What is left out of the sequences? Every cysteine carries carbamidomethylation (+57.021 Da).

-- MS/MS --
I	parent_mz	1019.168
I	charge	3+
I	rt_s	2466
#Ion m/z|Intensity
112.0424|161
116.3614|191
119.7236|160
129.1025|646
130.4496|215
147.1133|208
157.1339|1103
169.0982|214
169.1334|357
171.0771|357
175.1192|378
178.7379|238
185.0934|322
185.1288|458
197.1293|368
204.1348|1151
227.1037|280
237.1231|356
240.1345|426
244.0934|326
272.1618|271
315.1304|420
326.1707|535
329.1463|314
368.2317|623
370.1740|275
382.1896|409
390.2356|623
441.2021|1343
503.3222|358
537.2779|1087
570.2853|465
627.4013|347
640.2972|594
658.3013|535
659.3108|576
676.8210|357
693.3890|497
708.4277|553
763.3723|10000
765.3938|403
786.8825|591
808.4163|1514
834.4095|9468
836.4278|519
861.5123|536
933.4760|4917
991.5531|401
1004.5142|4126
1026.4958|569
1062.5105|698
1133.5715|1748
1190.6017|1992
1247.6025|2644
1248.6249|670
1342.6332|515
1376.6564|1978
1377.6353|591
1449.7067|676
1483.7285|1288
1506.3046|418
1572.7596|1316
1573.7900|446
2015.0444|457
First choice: ALSTSSEPAAKPEVDPVENEAVAPEFTNR
Confidence: very likely
Theoretical neutral mass: 3054.4782 Da | Matched intensity: 75% | Bonds covered: 13 of 28
Ions assigned: 175.1192 -> y1; 537.2779 -> y4; 763.3723 -> y6; 382.1896 -> y6^2+; 834.4095 -> y7; 933.4760 -> y8; 1004.5142 -> y9; 1133.5715 -> y10; 1247.6025 -> y11; 1376.6564 -> y12; 1572.7596 -> y14; 786.8825 -> y14^2+; 1190.6017 -> y22^2+; 185.1288 -> b2; 272.1618 -> b3; 1483.7285 -> b15; 1026.4958 -> b20^2+; 1062.5105 -> y19-NH3^2+; 658.3013 -> b7-H2O; 157.1339 -> a2; 169.0982 -> int(PA); 169.1334 -> int(PV-CO); 197.1293 -> int(PV); 227.1037 -> int(EP); 240.1345 -> int(PAA); 244.0934 -> int(EN); 315.1304 -> int(NEA); 326.1707 -> int(PEV); 368.2317 -> int(PAAK); 640.2972 -> int(PVENEA)

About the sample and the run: The sample under study is from Homo sapiens. Fragmentation type: HCD.